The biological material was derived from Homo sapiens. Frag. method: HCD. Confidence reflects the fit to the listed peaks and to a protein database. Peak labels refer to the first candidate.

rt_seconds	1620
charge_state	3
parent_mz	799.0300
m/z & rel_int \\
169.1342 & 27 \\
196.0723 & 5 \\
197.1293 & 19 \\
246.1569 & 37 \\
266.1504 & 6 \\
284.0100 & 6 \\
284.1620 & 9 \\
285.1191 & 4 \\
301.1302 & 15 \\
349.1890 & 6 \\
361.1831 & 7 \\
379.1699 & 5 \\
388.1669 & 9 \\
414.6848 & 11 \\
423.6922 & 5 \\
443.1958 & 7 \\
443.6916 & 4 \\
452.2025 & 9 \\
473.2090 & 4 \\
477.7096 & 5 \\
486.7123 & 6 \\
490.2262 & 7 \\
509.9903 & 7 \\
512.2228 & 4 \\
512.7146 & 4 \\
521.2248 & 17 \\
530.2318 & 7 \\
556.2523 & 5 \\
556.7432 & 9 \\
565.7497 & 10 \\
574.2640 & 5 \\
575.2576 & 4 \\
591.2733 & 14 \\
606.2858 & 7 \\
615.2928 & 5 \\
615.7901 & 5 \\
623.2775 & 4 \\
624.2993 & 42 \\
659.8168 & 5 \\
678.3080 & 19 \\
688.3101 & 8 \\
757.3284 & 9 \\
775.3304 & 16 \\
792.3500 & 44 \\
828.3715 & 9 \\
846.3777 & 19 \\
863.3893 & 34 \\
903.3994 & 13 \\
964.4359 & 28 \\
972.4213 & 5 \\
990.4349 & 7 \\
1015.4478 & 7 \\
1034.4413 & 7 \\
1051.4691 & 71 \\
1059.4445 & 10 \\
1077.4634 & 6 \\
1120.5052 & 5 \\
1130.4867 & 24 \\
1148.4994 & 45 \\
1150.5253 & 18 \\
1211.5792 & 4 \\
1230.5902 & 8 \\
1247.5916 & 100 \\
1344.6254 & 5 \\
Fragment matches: y2 246.1569, y3 361.1831, y4 490.2262, y5 591.2733, y6 678.3080, y7 792.3500, y8 863.3893, y9 964.4359, y10 1051.4691, y12 1247.5916, y12^2 624.2993, y13^2 659.8168, b2 301.1302, b3 388.1669, b5 574.2640, b6 688.3101, b8 846.3777, b8^2 423.6922, b9 903.3994, b9^2 452.2025, b10 990.4349, b11 1077.4634, b12 1148.4994, b13^2 623.2775, b14 1344.6254, y10-NH3 1034.4413, y12-H2O^2 615.2928, y12-NH3^2 615.7901, b5-H2O 556.2523, b7-H2O 757.3284, b7-H2O^2 379.1699, b8-H2O 828.3715, b8-H2O^2 414.6848, b9-H2O^2 443.1958, b9-NH3^2 443.6916, b10-H2O 972.4213, b10-H2O^2 486.7123, b11-H2O 1059.4445, b11-H2O^2 530.2318, b12-H2O 1130.4867, b12-H2O^2 565.7497, a12 1120.5052, internal-PV-CO 169.1342, internal-PV 197.1293, internal-PVS-H2O 266.1504, internal-PVS 284.1620
Suggested sequence: YHSSVNSAGSSAPVSTANSTEDAR (almost certain)
Modified residues: none
Error: -0.1 ppm
Matched intensity: 85%
Protein match: Raftlin (RFTN1, Q14699)
Protein positions: 165-188
Taxon: Homo sapiens
Observed mass: 2394.068 Da